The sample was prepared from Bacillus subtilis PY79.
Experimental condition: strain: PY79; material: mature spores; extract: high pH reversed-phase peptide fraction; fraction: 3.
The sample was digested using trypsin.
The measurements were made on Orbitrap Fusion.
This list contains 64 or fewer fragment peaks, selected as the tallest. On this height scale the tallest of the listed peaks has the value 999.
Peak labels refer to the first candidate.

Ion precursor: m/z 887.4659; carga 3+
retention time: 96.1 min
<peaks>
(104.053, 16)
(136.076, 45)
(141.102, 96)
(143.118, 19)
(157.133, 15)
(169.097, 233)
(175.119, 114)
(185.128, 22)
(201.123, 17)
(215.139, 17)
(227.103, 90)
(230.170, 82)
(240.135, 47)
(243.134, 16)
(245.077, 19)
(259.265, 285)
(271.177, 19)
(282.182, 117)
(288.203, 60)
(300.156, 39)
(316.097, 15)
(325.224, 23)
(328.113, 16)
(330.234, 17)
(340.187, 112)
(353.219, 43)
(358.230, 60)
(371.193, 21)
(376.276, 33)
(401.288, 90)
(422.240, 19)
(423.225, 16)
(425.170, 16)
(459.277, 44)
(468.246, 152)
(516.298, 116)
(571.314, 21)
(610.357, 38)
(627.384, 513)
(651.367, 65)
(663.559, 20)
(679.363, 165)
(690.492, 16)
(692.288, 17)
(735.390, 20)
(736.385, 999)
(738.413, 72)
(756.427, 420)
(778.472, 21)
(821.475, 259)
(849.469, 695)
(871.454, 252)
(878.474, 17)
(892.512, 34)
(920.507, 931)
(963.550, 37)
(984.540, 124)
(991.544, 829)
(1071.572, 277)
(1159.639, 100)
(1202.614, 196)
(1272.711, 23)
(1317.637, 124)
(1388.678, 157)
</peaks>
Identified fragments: 104.053 (immonium M), 136.076 (immonium Y), 141.102 (AP-CO internal), 157.133 (IA-CO internal), 169.097 (AP internal), 175.119 (y1), 185.128 (IA internal), 201.123 (SL internal), 215.139 (EI-CO internal), 227.103 (EP internal), 230.170 (intact tag), 240.135 (AAP internal), 243.134 (EI internal), 245.077 (DE internal), 271.177 (y2-NH3), 282.182 (PAL internal), 288.203 (y2), 300.156 (LAD internal), 330.234 (a1), 340.187 (PEI internal), 353.219 (IAAP internal), 358.230 (b1), 371.193 (ALAD internal), 401.288 (y3), 459.277 (b2), 468.246 (PALAD internal), 516.298 (b3), 610.357 (y5-NH3), 627.384 (y5), 651.367 (a4), 679.363 (b4), 736.385 (b5), 738.413 (y6-H2O), 756.427 (y6), 821.475 (a6), 849.469 (b6), 871.454 (y7), 892.512 (a7), 920.507 (b7), 963.550 (a8), 984.540 (y8), 991.544 (b8), 1071.572 (y9), 1159.639 (b10), 1202.614 (y10), 1272.711 (b11), 1317.637 (y11), 1388.678 (y12)
Possible peptides:
1. (tmt)-QTGYGIAAPALADMSLDEPEIIR - 0.99
Modifications: a TMT 6/10/11-plex tag on the N-terminus
Formula: C114[13C]4H191N28[15N]O38S
Monoisotopic mass: 2659.3730 Da
Mass error: +1.1 ppm
Intensity explained: 93%
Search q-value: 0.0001
Organism: Bacillus subtilis
Observed mass: 2659.376 Da